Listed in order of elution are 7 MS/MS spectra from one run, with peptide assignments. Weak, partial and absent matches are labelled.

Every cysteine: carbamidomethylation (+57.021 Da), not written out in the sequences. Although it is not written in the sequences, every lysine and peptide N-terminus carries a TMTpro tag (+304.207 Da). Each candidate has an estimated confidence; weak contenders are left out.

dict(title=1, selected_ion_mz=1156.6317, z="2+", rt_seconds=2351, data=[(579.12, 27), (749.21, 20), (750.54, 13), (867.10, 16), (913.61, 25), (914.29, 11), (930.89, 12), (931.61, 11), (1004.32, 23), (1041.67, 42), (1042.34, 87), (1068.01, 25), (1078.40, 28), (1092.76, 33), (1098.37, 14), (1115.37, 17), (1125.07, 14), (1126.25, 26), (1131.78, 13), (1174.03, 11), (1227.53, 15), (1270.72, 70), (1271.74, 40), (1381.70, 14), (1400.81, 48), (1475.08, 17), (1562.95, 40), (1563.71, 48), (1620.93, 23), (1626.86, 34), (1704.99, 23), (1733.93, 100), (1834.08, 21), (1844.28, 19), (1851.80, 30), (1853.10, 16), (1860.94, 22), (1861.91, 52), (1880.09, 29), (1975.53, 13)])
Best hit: RPQPEEGATYEGIQ[Deamidated]K
Probability correct: 0.35
Other contenders: RPQPEEGATYEGIQK isolated at M+1, probability 0.25; anything else, probability 0.40
Either deamidation, or the instrument picked a heavier isotope.
Matched peaks (first sequence): y4 750.54, b13^2+ 867.10, b14^2+ 931.61, b6 1041.67, y6 1042.34, b9 1270.72, y9 1271.74, y10 1400.81, b11 1562.95, y12 1626.86, a13 1704.99, y14-18 or a14 1834.08, y14 1851.80, b14 1861.91

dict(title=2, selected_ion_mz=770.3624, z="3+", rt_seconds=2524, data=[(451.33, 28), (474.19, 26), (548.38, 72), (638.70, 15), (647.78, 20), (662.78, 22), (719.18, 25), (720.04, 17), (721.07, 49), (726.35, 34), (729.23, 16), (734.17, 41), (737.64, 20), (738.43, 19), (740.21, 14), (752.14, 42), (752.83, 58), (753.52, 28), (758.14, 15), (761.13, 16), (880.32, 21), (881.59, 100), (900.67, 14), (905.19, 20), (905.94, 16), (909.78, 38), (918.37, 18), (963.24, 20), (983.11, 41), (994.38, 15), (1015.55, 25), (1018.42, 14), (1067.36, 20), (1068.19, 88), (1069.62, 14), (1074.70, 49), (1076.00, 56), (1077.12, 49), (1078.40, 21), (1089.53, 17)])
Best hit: DEQGSAADSEDS[Formyl]PTIEAVR
Probability correct: 0.20
Other contenders: DEQGSAADSEDSPT[Formyl]IEAVR, probability 0.15; anything else, probability 0.65
Localization is not certain.
Matched peaks (first sequence): y4 474.19, b10-18^2+ 638.70, b10^2+ 647.78, b4 734.17, b15^2+ 918.37, b7 963.24, b16^2+ 983.11, y9 1015.55, b17^2+ 1018.42, b18^2+ 1068.19, b8 1078.40

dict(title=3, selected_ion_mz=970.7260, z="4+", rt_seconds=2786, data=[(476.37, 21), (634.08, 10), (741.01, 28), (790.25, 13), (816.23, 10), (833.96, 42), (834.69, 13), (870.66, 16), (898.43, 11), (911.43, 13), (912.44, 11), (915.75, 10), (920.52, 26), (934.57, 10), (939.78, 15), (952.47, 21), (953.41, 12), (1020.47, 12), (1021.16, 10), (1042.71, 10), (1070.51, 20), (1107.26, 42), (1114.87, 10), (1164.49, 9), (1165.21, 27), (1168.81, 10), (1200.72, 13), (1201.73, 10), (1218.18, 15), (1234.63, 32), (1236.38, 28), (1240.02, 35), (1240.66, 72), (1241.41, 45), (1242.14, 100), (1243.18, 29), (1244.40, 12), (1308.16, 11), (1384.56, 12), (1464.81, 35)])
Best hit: KVEEEQEADEEDVSEEEAEDREGASK isolated at M+1
Probability correct: 0.90
Matched peaks: y6^2+ 476.37, y9^2+ 634.08, b7^2+ 741.01, b9^2+ 833.96, b10^2+ 898.43, y14-18^2+ 911.43, y14^2+ 920.52, y6-17 934.57, b12^2+ 1020.47, y16^2+ 1042.71, b13^2+ 1070.51, y17^2+ 1107.26, b24^3+ 1114.87, y18^2+ 1164.49, b20^2+ 1464.81

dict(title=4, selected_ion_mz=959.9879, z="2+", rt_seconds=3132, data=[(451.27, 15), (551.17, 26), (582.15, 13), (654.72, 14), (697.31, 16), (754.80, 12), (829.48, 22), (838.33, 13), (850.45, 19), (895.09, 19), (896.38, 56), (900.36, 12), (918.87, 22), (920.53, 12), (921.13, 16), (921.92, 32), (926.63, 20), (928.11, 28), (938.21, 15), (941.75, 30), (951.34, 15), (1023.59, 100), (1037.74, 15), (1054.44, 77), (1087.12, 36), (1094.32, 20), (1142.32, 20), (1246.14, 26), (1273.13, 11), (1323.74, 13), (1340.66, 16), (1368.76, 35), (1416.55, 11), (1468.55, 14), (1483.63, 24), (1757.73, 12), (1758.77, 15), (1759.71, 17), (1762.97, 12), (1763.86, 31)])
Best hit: MDS[Formyl]TEPPYSQK
Probability correct: 0.50
Other contenders: MDST[Formyl]EPPYSQK, probability 0.40
Localization is not certain.
Matched peaks (first sequence): y1 451.27, b2 551.17, y4 829.48, b5 896.38, y5 926.63, y6 1023.59, b9 1340.66, y9 1368.76, b10 1468.55, y10 1483.63

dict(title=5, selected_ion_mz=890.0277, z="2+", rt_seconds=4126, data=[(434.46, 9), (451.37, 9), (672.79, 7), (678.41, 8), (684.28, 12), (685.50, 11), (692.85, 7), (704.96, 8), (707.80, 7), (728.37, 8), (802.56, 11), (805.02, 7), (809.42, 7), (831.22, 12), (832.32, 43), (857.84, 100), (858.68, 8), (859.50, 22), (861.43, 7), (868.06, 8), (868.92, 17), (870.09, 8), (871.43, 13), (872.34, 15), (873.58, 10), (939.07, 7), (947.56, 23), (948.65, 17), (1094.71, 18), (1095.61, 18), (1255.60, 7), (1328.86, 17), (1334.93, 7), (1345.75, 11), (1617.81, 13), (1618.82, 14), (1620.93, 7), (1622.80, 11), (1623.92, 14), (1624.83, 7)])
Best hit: EHLFPTAQVK isolated at M+1
Probability correct: 0.99
Matched peaks: b1 434.46, y1 451.37, y9^2+ 672.79, y3 678.41, b3 684.28, b4 831.22, y6 947.56, y6 M+1 948.65, y7 1094.71

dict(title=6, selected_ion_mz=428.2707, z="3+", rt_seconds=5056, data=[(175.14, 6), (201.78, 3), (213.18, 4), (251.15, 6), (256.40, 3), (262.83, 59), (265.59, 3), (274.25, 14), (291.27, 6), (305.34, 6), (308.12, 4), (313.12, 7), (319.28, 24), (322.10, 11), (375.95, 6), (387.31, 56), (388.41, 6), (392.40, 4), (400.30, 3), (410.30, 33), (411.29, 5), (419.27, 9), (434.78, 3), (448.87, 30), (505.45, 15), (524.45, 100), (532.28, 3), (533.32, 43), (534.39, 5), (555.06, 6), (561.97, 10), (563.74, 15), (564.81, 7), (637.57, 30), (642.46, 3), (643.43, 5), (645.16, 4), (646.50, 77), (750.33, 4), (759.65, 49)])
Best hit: PMLLHLVR
Probability correct: 0.99
Matched peaks: y1 175.14, y4^2+ 262.83, y2 274.25, y5^2+ 319.28, y6^2+ 375.95, y3 387.31, y3 M+1 388.41, b5^2+ 448.87, b6^2+ or a2 505.45, y4 524.45, b2 533.32, b2 M+1 534.39, b7^2+ 555.06, y5 637.57, b3 646.50, b4 759.65

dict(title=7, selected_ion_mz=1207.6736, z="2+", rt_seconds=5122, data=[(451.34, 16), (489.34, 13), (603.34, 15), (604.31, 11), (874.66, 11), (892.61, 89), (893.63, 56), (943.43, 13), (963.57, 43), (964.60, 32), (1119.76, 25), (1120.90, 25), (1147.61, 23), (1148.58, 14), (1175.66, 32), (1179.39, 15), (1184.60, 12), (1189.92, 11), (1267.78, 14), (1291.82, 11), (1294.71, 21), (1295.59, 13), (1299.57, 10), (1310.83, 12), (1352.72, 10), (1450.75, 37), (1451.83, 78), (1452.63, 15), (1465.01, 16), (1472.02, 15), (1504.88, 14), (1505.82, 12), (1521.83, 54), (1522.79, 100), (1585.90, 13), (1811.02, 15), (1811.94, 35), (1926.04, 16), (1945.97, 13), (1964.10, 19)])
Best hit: AINPENGFFGVAPGTSVK isolated at M+1
Probability correct: 0.75
Other contenders: AINPEN[Deamidated]GFFGVAPGTSVK, probability 0.15
Either deamidation, or the instrument picked a heavier isotope.
Matched peaks (first sequence): y1 451.34, b2 489.34, b3 603.34, y6 892.61, y6 M+1 893.63, b6 943.43, y7 963.57, y7 M+1 964.60, y9 1119.76, b8 1147.61, b8 M+1 1148.58, b9 1294.71, b9 M+1 1295.59, b11 1450.75, b12-17 1504.88, b12-17 M+1 1505.82, b12 1521.83, y15 1811.02, b17-17 1945.97

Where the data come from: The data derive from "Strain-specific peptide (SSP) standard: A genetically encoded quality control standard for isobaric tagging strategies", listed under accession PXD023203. Organism of origin: Mus musculus. Conditions of this sample: material: liver; mixed channels: liver from 8 mouse strains (129S1/SvImJ, A/J, C57BL/6J, CAST/EiJ, NOD/ShiLtJ, NZO/HlLtJ, PWK/PhJ, WSB/EiJ). The digestion used trypsin. Spectra were recorded on Orbitrap Eclipse using CID fragmentation. The fragment scans are low resolution (about ±0.5 m/z).